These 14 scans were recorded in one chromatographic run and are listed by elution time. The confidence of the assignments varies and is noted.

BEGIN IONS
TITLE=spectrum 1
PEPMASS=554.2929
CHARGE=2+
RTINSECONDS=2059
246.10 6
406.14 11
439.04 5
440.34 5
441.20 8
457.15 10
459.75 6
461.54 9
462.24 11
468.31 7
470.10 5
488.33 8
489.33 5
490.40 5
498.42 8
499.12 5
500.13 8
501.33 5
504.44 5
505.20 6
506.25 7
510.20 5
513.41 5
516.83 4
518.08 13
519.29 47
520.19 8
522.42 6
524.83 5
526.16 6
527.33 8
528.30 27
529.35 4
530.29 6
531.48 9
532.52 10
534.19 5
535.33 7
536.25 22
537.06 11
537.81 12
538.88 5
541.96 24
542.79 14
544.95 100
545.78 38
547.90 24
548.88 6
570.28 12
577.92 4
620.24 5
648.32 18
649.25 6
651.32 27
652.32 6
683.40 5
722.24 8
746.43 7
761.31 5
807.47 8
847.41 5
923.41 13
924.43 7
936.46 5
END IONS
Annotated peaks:
- 544.95: prec-H2O^2+
- 651.32: y5
- 923.41: y8
- 462.24: y8^2+
- 457.15: b5
- 488.33: y4
- 722.24: y6
- 924.43: y8 isotope
- 246.10: y2
- 652.32: y5 isotope
- 620.24: b6
Peptide call: AINSAYIEAR
Estimated confidence: very strong
Other contenders: -
Monoisotopic mass: 1106.5720 Da
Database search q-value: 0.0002
Neutral mass: 1106.571 Da

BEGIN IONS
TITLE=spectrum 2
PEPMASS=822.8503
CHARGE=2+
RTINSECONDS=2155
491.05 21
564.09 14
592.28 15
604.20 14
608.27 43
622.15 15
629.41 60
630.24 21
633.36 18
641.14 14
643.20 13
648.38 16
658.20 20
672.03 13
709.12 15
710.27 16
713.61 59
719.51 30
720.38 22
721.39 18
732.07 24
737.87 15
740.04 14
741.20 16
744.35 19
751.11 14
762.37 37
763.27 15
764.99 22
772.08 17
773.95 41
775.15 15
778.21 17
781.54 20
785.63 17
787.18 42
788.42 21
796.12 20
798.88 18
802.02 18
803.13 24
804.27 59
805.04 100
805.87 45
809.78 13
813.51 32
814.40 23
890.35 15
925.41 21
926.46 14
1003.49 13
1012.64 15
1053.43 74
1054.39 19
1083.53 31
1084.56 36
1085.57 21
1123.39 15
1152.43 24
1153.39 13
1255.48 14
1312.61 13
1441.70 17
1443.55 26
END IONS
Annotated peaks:
- 1053.43: y9
- 713.61: y12^2+
- 787.18: y13^2+
- 762.37: y7
- 813.51: prec-H2O^2+
- 1152.43: y10
- 1054.39: y9 isotope
- 744.35: y7-H2O
- 633.36: y6
- 1441.70: b12
- 890.35: y8
- 1123.39: b9-NH3
- 592.28: b5
- 763.27: y7 isotope
- 1255.48: b10
- 1312.61: y11 or b11
- 1153.39: y10 isotope
Peptide call: AFNC[Carbamidomethyl]VYQEQDGEGK
Estimated confidence: very strong
Other contenders: -
Monoisotopic mass: 1643.6886 Da
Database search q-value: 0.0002
Neutral mass: 1643.686 Da

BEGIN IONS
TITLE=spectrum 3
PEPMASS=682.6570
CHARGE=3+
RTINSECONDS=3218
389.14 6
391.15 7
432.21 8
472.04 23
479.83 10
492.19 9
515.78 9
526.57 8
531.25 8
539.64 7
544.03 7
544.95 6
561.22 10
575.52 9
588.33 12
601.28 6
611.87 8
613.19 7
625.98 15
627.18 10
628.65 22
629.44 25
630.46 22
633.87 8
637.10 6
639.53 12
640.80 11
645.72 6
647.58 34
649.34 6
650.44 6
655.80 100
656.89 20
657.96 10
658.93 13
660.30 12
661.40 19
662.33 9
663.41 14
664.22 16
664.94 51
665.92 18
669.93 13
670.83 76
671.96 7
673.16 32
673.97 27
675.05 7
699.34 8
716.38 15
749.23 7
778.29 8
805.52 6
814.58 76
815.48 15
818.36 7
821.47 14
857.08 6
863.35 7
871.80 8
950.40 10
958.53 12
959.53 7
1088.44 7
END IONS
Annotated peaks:
- 814.58: y16^2+
- 716.38: b7 or y7-NH3
- 958.53: y9
- 479.83: y9^2+
- 492.19: y4
- 871.80: y17^2+ or b18^2+
- 778.29: b16^2+
- 1088.44: b11
- 391.15: y3
- 959.53: y9 isotope
Peptide call: [Acetyl]-SSSDPSLATEAPQAAVTSER
Estimated confidence: strong
Other contenders: -
Monoisotopic mass: 2044.9549 Da
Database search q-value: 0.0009
Neutral mass: 2044.949 Da

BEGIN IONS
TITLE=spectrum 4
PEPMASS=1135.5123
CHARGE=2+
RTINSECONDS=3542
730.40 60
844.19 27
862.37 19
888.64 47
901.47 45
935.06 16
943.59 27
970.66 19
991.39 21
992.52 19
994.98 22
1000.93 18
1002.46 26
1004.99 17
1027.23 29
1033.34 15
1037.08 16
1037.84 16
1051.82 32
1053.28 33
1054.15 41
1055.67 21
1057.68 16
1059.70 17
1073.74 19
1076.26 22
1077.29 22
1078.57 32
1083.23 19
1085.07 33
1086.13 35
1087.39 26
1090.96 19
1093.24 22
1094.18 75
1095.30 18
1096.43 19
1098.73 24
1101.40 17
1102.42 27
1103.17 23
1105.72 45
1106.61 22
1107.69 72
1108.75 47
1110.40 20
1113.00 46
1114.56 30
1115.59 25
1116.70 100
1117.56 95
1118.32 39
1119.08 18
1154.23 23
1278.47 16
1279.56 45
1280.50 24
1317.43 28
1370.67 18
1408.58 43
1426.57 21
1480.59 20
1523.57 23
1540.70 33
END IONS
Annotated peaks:
- 1116.70: y10
- 730.40: y6
- 1279.56: y11
- 901.47: y8
- 1408.58: y12
- 1540.70: b14
- 1002.46: y9
- 1280.50: y11 isotope
- 1523.57: b14-NH3
- 991.39: b9
- 1426.57: b13
- 862.37: b8
Peptide call: AADYLEQAEYNTGNPEEDLK
Estimated confidence: strong
Other contenders: -
Monoisotopic mass: 2269.0023 Da
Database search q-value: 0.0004
Neutral mass: 2269.010 Da

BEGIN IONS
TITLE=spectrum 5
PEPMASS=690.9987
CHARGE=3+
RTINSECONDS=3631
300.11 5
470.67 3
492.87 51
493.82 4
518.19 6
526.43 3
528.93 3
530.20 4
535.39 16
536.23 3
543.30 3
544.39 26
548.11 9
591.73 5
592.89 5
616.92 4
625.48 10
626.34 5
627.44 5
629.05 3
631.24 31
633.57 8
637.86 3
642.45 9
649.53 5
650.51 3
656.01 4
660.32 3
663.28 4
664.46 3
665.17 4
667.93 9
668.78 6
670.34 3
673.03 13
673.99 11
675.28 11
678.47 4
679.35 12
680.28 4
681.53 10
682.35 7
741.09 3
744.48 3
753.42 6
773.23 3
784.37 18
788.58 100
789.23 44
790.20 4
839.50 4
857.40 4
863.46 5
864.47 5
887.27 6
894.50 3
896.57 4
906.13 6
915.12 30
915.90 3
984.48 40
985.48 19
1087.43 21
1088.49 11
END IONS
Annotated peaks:
- 788.58: y6
- 492.87: y8^2+
- 984.48: y8
- 915.12: y15^2+
- 544.39: b9^2+
- 1087.43: b9
- 985.48: y8 isotope
- 535.39: b9-H2O^2+
- 1088.49: b9 isotope
- 675.28: y5
- 642.45: b11^2+
- 857.40: b7
Peptide call: LEAFHMQTEPVIDYYSK
Estimated confidence: strong
Other contenders: -
Monoisotopic mass: 2069.9768 Da
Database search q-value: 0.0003
Neutral mass: 2069.974 Da

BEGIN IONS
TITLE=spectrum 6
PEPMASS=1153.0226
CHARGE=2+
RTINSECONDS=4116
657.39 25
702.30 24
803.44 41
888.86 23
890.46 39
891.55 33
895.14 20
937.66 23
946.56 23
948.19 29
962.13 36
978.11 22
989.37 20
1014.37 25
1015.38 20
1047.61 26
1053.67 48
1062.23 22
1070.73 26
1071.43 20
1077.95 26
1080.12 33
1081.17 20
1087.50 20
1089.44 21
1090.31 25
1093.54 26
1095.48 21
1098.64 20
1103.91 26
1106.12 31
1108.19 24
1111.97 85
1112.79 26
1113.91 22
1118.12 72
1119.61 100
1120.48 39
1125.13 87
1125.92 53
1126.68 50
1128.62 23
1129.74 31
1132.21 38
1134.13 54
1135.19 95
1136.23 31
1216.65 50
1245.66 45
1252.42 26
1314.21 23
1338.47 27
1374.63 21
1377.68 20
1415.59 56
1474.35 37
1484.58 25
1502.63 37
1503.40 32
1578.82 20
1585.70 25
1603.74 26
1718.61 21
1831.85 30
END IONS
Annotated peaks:
- 1415.59: b11
- 1216.65: y10
- 1053.67: y9
- 803.44: y7
- 890.46: y8
- 1502.63: b12
- 1080.12: b18^2+ or y18-H2O^2+
- 1831.85: y15
- 1603.74: y13
- 1252.42: b10
- 1585.70: y13-H2O
- 1484.58: b12-H2O
- 702.30: b6
- 1718.61: y14
- 1089.44: b9
- 1071.43: b9-H2O
Peptide call: KDDDLDEEEYYSPFLGIEK
Estimated confidence: very strong
Other contenders: -
Monoisotopic mass: 2304.0322 Da
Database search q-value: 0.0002
Neutral mass: 2304.031 Da

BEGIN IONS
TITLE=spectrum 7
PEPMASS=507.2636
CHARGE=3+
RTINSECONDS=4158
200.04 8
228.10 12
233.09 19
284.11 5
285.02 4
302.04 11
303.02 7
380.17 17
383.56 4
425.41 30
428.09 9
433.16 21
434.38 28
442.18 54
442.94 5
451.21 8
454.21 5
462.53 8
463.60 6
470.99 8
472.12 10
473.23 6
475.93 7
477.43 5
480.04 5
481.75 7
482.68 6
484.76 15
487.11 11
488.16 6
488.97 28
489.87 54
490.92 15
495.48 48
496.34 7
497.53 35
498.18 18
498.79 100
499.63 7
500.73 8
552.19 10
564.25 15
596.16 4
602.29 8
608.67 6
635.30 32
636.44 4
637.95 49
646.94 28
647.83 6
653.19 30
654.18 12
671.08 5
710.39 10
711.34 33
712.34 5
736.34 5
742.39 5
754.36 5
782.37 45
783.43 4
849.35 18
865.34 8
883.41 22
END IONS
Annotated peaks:
- 637.95: y12-H2O^2+
- 635.30: b7-H2O or y5-H2O
- 425.41: b9-H2O^2+ or y7-H2O^2+
- 653.19: y5
- 434.38: y7^2+ or b9^2+
- 646.94: y12^2+
- 849.35: y7-H2O or b9-H2O
- 380.17: b4-H2O
- 484.76: b10^2+
- 228.10: b2
- 654.18: y5 isotope
- 552.19: y4
- 602.29: y11-H2O^2+
- 462.53: y8^2+
- 754.36: b8
Peptide call: NIAVVVGTITDDM[Oxidation]R
Estimated confidence: strong
Other contenders: -
Monoisotopic mass: 1518.7712 Da
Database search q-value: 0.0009
Neutral mass: 1518.769 Da

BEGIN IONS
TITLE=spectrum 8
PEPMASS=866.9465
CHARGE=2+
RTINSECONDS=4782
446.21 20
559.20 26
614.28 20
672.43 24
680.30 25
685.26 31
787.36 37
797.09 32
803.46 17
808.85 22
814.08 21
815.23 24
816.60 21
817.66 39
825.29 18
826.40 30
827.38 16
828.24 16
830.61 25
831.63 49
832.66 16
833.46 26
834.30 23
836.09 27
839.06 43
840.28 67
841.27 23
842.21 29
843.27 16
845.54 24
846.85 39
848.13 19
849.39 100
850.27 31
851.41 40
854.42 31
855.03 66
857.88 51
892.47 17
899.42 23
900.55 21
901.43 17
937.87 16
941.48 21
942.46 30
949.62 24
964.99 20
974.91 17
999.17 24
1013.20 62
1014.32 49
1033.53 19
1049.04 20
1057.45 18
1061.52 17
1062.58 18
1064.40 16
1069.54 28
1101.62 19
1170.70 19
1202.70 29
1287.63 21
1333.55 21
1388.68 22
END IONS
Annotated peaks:
- 857.88: prec-H2O^2+
- 787.36: y7
- 1202.70: y11
- 559.20: y5
- 815.23: b7-H2O
- 672.43: y6
- 1388.68: y12 or b12
- 1287.63: b11
- 816.60: y14^2+
- 446.21: y4
- 614.28: b5-H2O
- 1101.62: y10
- 1061.52: b9
Peptide call: TDQWTSNLDLLTGLR
Estimated confidence: very strong
Other contenders: -
Monoisotopic mass: 1731.8792 Da
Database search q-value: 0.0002
Neutral mass: 1731.878 Da

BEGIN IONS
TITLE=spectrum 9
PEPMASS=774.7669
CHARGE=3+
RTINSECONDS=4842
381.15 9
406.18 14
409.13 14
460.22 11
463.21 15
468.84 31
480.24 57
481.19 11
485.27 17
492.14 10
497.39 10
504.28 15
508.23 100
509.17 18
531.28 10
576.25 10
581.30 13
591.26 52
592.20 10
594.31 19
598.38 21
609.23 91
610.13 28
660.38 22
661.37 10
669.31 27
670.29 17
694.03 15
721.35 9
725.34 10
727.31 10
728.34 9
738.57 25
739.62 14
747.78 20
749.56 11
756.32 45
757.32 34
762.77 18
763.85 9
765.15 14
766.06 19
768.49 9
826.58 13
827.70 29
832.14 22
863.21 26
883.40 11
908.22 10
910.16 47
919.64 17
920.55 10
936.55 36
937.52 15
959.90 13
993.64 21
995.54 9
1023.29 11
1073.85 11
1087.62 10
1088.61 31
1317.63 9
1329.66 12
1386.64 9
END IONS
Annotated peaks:
- 910.16: y20^2+
- 936.55: y10
- 468.84: y10^2+
- 1088.61: b24^2+
- 827.70: b18^2+
- 669.31: y7
- 863.21: b19^2+
- 660.38: b7
- 832.14: y18^2+
- 993.64: y11
- 598.38: y6
- 485.27: y5
- 919.64: b20^2+
- 694.03: b15^2+
- 937.52: y10 isotope
- 504.28: b5
- 581.30: y6-NH3
- 1329.66: b14
- 497.39: y11^2+
- 661.37: b7 isotope
- 768.49: y8
- 1386.64: b15
- 995.54: y22^2+
Peptide call: SFVAVGVDPAVMGVGPAVAIPAAVK
Estimated confidence: strong
Other contenders: -
Monoisotopic mass: 2321.2817 Da
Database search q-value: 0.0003
Neutral mass: 2321.279 Da

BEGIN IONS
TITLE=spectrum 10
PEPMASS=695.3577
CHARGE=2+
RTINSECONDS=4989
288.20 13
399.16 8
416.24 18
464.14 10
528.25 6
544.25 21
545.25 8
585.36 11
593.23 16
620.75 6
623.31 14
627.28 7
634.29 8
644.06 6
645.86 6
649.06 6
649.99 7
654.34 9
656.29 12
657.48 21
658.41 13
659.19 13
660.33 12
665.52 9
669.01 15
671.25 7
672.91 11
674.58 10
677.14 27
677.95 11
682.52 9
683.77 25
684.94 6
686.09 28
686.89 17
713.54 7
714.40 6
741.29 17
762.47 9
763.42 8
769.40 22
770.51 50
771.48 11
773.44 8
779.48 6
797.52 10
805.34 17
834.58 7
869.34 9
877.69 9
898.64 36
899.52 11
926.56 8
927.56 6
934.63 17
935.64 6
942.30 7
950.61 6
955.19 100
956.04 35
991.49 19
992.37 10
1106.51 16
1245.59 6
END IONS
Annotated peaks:
- 991.49: y8
- 805.34: y7
- 593.23: y5
- 1106.51: y9
- 585.36: b5
- 797.52: b7
- 464.14: y4
- 992.37: y8 isotope
- 926.56: b8
- 399.16: b4
- 779.48: b7-H2O
Peptide call: LGIDWLVEEMGK
Estimated confidence: strong
Other contenders: -
Monoisotopic mass: 1388.7010 Da
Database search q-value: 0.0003
Neutral mass: 1388.701 Da

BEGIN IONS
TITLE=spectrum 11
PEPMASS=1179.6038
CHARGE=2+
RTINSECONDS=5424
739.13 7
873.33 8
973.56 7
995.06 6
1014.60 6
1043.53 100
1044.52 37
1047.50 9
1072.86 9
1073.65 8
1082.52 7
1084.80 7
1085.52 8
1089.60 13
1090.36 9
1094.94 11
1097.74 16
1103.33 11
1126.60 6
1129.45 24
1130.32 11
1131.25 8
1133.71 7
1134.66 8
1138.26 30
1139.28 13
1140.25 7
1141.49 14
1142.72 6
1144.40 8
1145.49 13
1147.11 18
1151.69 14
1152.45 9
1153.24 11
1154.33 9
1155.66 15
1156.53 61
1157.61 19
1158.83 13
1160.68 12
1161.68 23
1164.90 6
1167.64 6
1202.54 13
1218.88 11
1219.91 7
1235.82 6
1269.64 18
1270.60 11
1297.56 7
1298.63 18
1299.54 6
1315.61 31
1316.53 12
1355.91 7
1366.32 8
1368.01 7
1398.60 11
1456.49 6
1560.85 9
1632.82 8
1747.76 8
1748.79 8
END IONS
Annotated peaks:
- 1043.53: y9
- 1156.53: y10
- 1044.52: y9 isotope
- 1315.61: b12
- 1157.61: y10 isotope
- 1269.64: y11
- 1298.63: b12-NH3
- 1089.60: b10
- 1202.54: b11
- 1316.53: b12 isotope
- 1398.60: y12
- 1270.60: y11 isotope
- 873.33: b8
- 1747.76: y15
- 1632.82: y14
- 1748.79: y15 isotope
- 1297.56: b12-H2O
- 1299.54: b12-NH3 isotope
Peptide call: VNAVNLDFSEILPEEVEAELK
Estimated confidence: strong
Other contenders: -
Monoisotopic mass: 2357.2002 Da
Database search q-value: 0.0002
Neutral mass: 2357.193 Da

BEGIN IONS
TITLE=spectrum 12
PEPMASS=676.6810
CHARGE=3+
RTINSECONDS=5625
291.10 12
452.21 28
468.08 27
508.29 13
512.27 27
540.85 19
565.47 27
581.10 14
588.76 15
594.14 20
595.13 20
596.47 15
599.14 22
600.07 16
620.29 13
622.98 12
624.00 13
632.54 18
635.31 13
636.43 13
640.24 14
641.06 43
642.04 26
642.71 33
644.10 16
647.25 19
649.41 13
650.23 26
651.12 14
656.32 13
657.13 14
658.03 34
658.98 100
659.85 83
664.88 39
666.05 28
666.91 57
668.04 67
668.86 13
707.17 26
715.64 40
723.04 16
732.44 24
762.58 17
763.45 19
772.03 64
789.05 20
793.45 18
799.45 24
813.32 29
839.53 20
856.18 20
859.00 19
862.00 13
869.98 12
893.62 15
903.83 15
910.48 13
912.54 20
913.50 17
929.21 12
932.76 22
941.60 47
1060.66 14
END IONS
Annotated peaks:
- 772.03: y14^2+
- 666.91: b12-H2O^2+
- 941.60: b17^2+
- 715.64: y13^2+
- 452.21: y4
- 565.47: y5
- 512.27: y9^2+
- 732.44: b13^2+
- 599.14: b5
- 839.53: b15^2+
- 789.05: b14^2+
- 793.45: y7
- 893.62: y16^2+
Peptide call: EIGWIYGSVTEDILTGFK
Estimated confidence: weak
Other contenders: ELGWIYGSVTEDILTGFK, very weak
The I/L forms fit the peaks equally well.
Neutral mass: 2027.021 Da

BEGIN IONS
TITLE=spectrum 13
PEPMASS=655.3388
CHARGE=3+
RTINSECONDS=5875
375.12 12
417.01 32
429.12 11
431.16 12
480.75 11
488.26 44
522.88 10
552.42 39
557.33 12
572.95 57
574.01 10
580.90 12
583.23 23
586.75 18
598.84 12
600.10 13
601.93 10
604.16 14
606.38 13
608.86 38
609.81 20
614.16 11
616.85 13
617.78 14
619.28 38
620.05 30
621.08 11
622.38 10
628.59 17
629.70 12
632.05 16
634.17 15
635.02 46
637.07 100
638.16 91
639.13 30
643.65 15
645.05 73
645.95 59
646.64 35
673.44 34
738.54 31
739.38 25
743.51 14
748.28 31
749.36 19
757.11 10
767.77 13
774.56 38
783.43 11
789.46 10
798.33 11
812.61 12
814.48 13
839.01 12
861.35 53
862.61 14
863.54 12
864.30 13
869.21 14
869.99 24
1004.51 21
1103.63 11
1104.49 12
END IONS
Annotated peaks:
- 861.35: y7
- 488.26: y4
- 552.42: b9^2+
- 619.28: y5
- 774.56: b13^2+
- 608.86: b10^2+
- 673.44: b11^2+
- 417.01: y3
- 748.28: y6
- 1004.51: b8
- 749.36: y6 isotope
- 634.17: b5
- 431.16: y7^2+
- 839.01: b14^2+
- 480.75: y8^2+
Peptide call: LEDLYEQIVLEMAELR
Estimated confidence: strong
Other contenders: -
Monoisotopic mass: 1962.9972 Da
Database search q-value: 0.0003
Neutral mass: 1962.995 Da

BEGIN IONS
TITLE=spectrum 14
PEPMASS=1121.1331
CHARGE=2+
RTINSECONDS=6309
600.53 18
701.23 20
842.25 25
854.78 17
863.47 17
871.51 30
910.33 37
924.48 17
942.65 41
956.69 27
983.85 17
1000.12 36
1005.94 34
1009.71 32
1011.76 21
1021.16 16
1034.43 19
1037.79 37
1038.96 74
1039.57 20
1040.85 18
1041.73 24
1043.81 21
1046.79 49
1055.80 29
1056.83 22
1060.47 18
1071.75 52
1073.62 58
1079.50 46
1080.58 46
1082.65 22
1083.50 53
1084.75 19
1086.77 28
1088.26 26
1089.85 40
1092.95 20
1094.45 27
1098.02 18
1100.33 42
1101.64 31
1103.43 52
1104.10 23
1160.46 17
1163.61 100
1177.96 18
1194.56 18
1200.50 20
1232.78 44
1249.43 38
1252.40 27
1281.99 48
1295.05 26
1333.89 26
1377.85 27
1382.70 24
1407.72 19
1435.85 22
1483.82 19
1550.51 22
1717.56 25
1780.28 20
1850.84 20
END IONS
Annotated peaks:
- 1083.50: b10
- 1071.75: y10
- 942.65: y9
- 871.51: y8
- 1382.70: y13-H2O
- 701.23: y6 or y13^2+
- 1483.82: b14
- 600.53: y5
- 1021.16: y19^2+
Peptide call: SLLIVAEDLESEALGTLIINK
Estimated confidence: strong
Other contenders: -
Monoisotopic mass: 2240.2515 Da
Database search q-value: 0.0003
Neutral mass: 2240.252 Da

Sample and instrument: Proteolysis was carried out with trypsin. For these spectra the fragmentation method was CID. Fragment tolerance: 0.5 m/z.